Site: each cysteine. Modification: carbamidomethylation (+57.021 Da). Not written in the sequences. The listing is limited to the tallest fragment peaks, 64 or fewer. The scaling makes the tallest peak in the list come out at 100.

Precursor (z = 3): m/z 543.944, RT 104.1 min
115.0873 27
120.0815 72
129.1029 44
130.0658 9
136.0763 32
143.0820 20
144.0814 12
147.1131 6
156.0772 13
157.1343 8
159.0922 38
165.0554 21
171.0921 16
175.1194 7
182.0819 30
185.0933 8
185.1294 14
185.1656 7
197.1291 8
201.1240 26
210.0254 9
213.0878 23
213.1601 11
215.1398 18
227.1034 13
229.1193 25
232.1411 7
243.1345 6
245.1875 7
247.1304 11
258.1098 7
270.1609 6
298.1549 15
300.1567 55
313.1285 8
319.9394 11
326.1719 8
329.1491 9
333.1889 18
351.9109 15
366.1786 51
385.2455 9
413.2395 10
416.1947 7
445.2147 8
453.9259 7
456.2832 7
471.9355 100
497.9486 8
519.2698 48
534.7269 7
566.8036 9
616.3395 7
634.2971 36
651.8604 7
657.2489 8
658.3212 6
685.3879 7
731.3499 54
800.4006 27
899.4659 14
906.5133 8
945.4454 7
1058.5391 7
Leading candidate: AADWKLDVPDWTGR
Probability correct: 99%
Molecular formula: C74H108N20O22 | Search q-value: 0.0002 | From protein: NECAP PHear domain-containing protein (NEMVEDRAFT_v1g171064, A7SIZ0) | Location: 32-45 | Organism: Nematostella vectensis
Fragment assignments:
a2: 115.0873
b2: 143.0820
imm W: 159.0922
y1: 175.1194
y2: 232.1411
b3: 258.1098
y3: 333.1889
y6 2+: 366.1786
int. KLDV: 456.2832
y4: 519.2698
y5: 634.2971
y6: 731.3499
b7: 800.4006
b8: 899.4659
y8: 945.4454
y9: 1058.5391

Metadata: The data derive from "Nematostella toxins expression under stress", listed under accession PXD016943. Sample from Nematostella vectensis. Experimental condition: material: whole polyps (3 females pooled); strain: North Carolina population; treatment: control (20 °C, normal conditions). Proteins were digested with trypsin. Instrument: Q Exactive, HCD.